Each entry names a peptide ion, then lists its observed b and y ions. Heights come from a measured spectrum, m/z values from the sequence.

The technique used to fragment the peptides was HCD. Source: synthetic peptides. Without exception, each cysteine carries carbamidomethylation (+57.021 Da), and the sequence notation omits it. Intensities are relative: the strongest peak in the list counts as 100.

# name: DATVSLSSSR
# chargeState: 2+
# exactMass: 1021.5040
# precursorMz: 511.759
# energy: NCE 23
187.071 <11.0> (b2)
262.151 <2.0> (y2)
288.119 <28.0> (b3)
349.183 <8.0> (y3)
368.203 <2.0> (y7^2+)
387.187 <10.0> (b4)
418.727 <14.0> (y8^2+)
436.215 <26.0> (y4)
474.219 <5.0> (b5)
549.299 <20.0> (y5)
587.304 <2.0> (b6)
636.331 <100.0> (y6)
735.400 <29.0> (y7)
836.447 <12.0> (y8)

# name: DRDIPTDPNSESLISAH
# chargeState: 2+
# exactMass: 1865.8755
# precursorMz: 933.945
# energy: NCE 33
156.077 <100.0> (y1)
227.114 <25.0> (y2)
272.135 <3.0> (b2)
314.146 <42.0> (y3)
387.162 <14.0> (b3)
427.230 <11.0> (y4)
500.246 <25.0> (b4)
512.738 <1.0> (b9^2+)
540.314 <2.0> (y5)
556.254 <4.0> (b10^2+)
597.299 <1.0> (b5)
620.776 <2.0> (b11^2+)
627.346 <4.0> (y6)
664.292 <6.0> (b12^2+)
698.347 <8.0> (b6)
720.834 <2.0> (b13^2+)
756.389 <1.0> (y7)
777.376 <1.0> (b14^2+)
813.374 <99.0> (b7)
820.892 <2.0> (b15^2+)
843.421 <1.0> (y8)
876.432 <4.0> (y16^2+)
1024.469 <3.0> (b9)
1054.516 <16.0> (y10)
1111.501 <2.0> (b10)
1240.544 <3.0> (b11)
1327.576 <4.0> (b12)
1367.644 <2.0> (y13)
1440.660 <3.0> (b13)
1553.744 <2.0> (b14)

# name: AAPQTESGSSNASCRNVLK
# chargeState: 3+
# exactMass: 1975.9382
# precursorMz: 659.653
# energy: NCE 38
143.081 <17.5> (b2)
147.113 <76.2> (y1)
240.134 <11.1> (b3)
260.197 <57.1> (y2)
438.740 <3.2> (y7^2+)
474.258 <4.8> (y8^2+)
531.280 <4.8> (y9^2+)
574.796 <11.1> (y10^2+)
618.312 <9.5> (y11^2+)
629.409 <9.5> (y5)
646.822 <30.2> (y12^2+)
690.338 <60.3> (y13^2+)
754.860 <34.9> (y14^2+)
789.440 <14.3> (y6)
805.384 <100.0> (y15^2+)
869.413 <22.2> (y16^2+)
876.472 <44.4> (y7)
917.939 <4.8> (y17^2+)
947.509 <22.2> (y8)
1061.552 <23.8> (y9)
1148.584 <22.2> (y10)
1235.616 <9.5> (y11)
1292.638 <17.5> (y12)
1379.670 <22.2> (y13)

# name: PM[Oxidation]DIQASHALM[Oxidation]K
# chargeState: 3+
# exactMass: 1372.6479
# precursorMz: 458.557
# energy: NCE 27
147.113 <35.4> (y1)
245.095 <46.5> (b2)
294.148 <23.2> (y2)
308.168 <50.5> (y5^2+)
351.684 <43.4> (y6^2+)
360.122 <33.3> (b3)
387.202 <19.2> (y7^2+)
407.232 <30.3> (y3)
448.700 <59.6> (b8^2+)
451.232 <20.2> (y8^2+)
473.206 <46.5> (b4)
478.269 <78.8> (y4)
484.219 <89.9> (b9^2+)
507.774 <39.4> (y9^2+)
540.761 <52.5> (b10^2+)
565.287 <100.0> (y10^2+)
601.265 <46.5> (b5)
614.278 <39.4> (b11^2+)
615.328 <57.6> (y5)
638.805 <76.8> (y11^2+)
672.302 <31.3> (b6)
702.360 <45.5> (y6)
759.334 <18.2> (b7)
773.397 <45.5> (y7)
901.456 <17.2> (y8)
967.430 <3.0> (b9)
1014.540 <3.0> (y9)